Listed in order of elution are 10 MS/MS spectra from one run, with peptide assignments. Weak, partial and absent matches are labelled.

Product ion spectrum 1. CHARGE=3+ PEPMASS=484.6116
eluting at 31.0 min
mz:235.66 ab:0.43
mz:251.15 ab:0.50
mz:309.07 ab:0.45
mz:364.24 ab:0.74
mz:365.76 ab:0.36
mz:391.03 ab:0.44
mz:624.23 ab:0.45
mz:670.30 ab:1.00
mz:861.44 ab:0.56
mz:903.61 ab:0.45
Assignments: y7 at 861.44, b2 +HL at 251.15, b3 +I at 364.24
Top candidate: HLIVKDDENIKK, probability 90%
Mass error: -1.0 ppm

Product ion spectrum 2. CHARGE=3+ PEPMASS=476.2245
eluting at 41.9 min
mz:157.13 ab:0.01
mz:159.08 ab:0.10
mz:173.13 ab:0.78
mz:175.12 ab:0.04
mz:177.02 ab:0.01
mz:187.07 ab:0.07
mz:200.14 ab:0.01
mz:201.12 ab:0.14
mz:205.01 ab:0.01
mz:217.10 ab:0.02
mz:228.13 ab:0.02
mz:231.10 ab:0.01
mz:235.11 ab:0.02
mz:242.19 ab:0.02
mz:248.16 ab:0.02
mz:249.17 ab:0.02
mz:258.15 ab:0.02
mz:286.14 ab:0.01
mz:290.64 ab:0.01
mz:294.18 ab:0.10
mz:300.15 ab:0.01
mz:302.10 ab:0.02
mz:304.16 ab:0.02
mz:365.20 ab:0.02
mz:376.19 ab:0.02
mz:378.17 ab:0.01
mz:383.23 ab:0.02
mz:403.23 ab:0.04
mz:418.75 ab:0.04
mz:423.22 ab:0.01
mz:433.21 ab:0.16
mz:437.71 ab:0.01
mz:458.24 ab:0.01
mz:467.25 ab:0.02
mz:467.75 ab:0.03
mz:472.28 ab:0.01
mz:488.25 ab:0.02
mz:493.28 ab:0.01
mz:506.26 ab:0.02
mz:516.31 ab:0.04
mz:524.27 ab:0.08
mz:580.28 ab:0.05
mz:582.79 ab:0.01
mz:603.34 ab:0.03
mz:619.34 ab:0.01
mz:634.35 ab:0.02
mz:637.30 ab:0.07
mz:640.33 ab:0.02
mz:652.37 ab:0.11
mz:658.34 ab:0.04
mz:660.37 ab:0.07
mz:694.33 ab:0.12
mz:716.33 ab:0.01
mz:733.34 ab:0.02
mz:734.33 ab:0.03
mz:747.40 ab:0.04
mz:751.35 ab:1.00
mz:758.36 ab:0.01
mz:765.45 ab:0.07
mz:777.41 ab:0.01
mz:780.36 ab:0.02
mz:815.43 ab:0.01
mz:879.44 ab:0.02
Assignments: y1 +R at 175.12, y6 at 580.28, y6++ at 290.64, y7 +G at 637.30, y8 +G at 694.33, y9 +G at 751.35, b9 at 733.34, y9-NH3 at 734.33
Top candidate: GGGGGSFRGGGGGGSFR, probability 90%
Mass error: +1.3 ppm
Looks chimeric with: DALKTEFK [z=2] - b2 at 187.07, y2 at 294.18, b3 at 300.15, y4 at 524.27, b6 at 658.34, y6 at 765.45

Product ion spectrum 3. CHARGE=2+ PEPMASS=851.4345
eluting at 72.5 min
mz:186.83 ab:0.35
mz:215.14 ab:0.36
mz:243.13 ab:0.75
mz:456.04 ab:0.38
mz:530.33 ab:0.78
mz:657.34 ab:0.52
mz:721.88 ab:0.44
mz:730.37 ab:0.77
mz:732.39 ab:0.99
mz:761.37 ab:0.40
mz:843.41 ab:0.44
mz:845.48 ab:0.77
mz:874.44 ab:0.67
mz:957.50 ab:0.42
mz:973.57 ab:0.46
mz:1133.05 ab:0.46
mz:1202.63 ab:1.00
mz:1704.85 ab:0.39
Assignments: y4 at 530.33, y6 +SD at 732.39, y7 +I at 845.48, y8 +K at 973.57, y10 +ND at 1202.63, y12++ +EQ at 730.37, b2 +IE at 243.13, y11-NH3++ at 657.34, a2 at 215.14
Top candidate: IEEQNDKISDLIER, probability 90%
Mass error: -2.1 ppm

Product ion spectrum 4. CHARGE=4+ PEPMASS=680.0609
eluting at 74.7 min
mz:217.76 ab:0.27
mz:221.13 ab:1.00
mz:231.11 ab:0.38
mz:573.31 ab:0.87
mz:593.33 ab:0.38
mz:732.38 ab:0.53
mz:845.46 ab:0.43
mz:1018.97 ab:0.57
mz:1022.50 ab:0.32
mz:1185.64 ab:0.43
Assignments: y6 at 732.38, y7 +L at 845.46, y10 +PDK at 1185.64, y10++ at 593.33, b2-H2O at 231.11, a2 at 221.13
Top candidate: FTSSSTASSYNHM(ox)DPDKLNGLWSR, probability 60%

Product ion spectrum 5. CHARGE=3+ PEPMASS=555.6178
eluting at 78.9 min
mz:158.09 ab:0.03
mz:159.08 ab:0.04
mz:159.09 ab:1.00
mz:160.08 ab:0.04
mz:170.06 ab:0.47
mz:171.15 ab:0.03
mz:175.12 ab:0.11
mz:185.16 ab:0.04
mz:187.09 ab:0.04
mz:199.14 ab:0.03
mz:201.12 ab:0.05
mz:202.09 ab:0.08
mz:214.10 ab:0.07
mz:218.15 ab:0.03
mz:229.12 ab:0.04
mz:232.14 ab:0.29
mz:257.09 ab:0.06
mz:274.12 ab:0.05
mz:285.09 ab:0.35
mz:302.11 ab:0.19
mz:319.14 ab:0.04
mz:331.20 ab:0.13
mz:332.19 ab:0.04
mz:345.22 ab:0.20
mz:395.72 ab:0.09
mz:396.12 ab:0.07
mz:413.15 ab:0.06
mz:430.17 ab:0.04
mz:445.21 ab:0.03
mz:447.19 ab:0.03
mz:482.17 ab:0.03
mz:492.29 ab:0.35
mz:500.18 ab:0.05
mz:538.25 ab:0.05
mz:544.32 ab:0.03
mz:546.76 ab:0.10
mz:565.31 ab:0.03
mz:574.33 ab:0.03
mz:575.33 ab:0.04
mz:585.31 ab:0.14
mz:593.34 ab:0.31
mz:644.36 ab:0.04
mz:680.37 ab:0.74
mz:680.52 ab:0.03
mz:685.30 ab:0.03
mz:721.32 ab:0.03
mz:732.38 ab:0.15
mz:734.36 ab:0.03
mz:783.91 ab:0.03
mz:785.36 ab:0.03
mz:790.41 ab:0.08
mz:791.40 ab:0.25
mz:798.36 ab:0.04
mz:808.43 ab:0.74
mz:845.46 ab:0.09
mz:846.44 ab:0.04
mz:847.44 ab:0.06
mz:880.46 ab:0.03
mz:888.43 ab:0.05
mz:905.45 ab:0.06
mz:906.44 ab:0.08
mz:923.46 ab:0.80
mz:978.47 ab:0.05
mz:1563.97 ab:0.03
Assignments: y1 +R at 175.12, y5 at 585.31, y6 +F at 732.38, y7 +L at 845.46, b3++ +EKD at 187.09, b7 at 721.32, y1-NH3 at 158.09
Top candidate: EKDGFGSVLFSSHVR, probability 90%
Mass error: -0.1 ppm
Looks chimeric with: WDQSTFIGR [z=2] - y2 at 232.14, b2 at 302.11, y3 at 345.22, b3 at 430.17, y4 at 492.29, y5 at 593.34, y6 at 680.37, y7 at 808.43, y8 at 923.46

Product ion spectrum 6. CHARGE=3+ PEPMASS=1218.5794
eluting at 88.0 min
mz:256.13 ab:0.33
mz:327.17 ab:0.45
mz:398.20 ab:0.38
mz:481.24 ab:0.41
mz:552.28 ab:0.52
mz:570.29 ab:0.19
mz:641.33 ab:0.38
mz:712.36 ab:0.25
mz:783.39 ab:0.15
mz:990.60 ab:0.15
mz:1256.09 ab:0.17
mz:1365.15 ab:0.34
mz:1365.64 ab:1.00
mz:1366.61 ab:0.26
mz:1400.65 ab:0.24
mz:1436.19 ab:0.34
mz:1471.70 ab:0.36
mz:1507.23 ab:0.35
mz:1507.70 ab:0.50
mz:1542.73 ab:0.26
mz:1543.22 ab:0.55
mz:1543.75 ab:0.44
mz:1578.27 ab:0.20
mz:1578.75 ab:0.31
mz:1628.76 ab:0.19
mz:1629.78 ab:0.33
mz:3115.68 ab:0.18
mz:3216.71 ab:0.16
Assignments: y26++ at 1365.15, y27++ +A at 1400.65, y28++ +A at 1436.19, y29++ +A at 1471.70, y30++ +A at 1507.23, y31++ +A at 1542.73, y32++ +A at 1578.27, y33++ +T at 1628.76, b3 +(ac)-AAA at 256.13, b4 +A at 327.17, b5 +A at 398.20, b7 +TA at 570.29, b8 +A at 641.33, b9 +A at 712.36, b10 +A at 783.39, b6-H2O at 481.24, b7-H2O at 552.28, y31++ isotope at 1543.22
Top candidate: (ac)-AAAAATAAAAAAPSGGGGGGEEERLEEKSEDQDLQGLR, probability 90%
Mass error: -1.0 ppm

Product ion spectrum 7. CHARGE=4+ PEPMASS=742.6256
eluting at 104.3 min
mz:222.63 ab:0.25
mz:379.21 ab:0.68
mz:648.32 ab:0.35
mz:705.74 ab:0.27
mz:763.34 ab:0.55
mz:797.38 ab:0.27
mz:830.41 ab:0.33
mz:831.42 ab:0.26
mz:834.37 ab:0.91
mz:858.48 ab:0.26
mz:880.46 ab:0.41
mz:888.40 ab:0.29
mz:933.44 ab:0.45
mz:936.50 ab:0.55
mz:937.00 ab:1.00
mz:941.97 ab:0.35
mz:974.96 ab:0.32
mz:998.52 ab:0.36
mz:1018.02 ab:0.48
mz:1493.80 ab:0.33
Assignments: y5 at 648.32, y6 +D at 763.34, y7 +A at 834.37, y8 +V at 933.44, y21+++ at 831.42, b3 +LQH at 379.21, b14++ at 830.41, b16++ +VL at 936.50, b17++ +Y at 1018.02, y16-NH3++ at 974.96, b16++ isotope at 937.00
Top candidate: LQHPLGVAWDEERQVLYVADSYNHK, probability 90%
Mass error: +1.9 ppm

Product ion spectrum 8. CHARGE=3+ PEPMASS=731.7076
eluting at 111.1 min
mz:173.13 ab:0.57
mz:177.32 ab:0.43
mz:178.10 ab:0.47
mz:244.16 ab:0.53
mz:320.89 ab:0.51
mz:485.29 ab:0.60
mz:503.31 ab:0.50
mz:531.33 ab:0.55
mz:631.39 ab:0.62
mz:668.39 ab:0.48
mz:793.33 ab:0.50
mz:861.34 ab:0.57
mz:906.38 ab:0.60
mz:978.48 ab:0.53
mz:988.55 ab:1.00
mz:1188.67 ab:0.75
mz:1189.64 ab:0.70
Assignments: y4 at 503.31, y5 +K at 631.39, y8 +DEL at 988.55, y10 +TV at 1188.67, b8 at 906.38, y4-H2O at 485.29
Top candidate: IDDDKDGFVTVDELKGWIK, probability 90%
Mass error: +0.4 ppm

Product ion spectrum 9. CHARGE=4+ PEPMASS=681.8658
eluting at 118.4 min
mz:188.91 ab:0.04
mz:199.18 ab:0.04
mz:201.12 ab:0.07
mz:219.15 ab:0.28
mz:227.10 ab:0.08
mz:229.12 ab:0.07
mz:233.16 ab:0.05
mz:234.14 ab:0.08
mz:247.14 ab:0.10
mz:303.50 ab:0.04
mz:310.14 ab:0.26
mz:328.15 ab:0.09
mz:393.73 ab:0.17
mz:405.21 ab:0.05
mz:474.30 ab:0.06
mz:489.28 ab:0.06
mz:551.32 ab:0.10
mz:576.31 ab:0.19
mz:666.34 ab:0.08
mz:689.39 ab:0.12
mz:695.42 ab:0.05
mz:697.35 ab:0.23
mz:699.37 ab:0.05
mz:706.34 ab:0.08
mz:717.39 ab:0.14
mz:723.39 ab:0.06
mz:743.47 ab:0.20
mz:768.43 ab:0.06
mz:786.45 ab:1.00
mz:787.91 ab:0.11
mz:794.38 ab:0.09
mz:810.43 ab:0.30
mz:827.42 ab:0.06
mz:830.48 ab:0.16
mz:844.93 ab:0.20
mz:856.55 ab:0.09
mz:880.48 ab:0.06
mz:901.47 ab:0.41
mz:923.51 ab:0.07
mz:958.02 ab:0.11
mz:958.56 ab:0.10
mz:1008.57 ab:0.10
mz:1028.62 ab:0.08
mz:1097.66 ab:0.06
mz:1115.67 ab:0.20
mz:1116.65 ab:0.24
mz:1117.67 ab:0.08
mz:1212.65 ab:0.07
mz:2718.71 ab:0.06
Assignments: y2 +SK at 234.14, y5 +FGL at 551.32, y6 +D at 666.34, y8 +LT at 880.48, y9 +K at 1008.57, y15++ at 844.93, y16++ +L at 901.47, y17++ +L at 958.02, b2 +DL at 229.12, b6 at 697.35, b7 +I at 810.43, b8 +L at 923.51, a2 at 201.12, int(FGLS) at 405.21
Top candidate: DLKPENILLDEEGHIKLTDFGLSK, probability 45%; DLKPENILLDEEGHIKITDFGLSK, probability 45%

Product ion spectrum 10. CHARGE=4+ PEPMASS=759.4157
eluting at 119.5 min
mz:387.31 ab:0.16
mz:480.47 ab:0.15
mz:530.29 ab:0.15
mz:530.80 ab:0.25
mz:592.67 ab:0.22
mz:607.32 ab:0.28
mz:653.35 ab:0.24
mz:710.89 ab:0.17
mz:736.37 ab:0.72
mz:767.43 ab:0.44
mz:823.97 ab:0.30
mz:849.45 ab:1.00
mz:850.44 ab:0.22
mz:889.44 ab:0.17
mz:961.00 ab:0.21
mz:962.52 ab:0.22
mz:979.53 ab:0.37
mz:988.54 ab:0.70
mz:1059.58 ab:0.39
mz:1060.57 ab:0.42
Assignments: y6 at 607.32, y7 +E at 736.37, y8 +L at 849.45, y10 +PL at 1059.58, y10++ at 530.29, b14++ at 710.89, b15++ +I at 767.43, b16++ +L at 823.97, b19++ +QSN at 988.54, b19-H2O++ at 979.53
Top candidate: VSGGGDKVQHVKDIILQSNPLLEAFGNAK, probability 90%
Mass error: +2.9 ppm

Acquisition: Species sampled: Mus musculus. Proteins were subjected to digestion with trypsin. Tandem mass spectra were obtained on Orbitrap Exploris 480 by means of HCD fragmentation.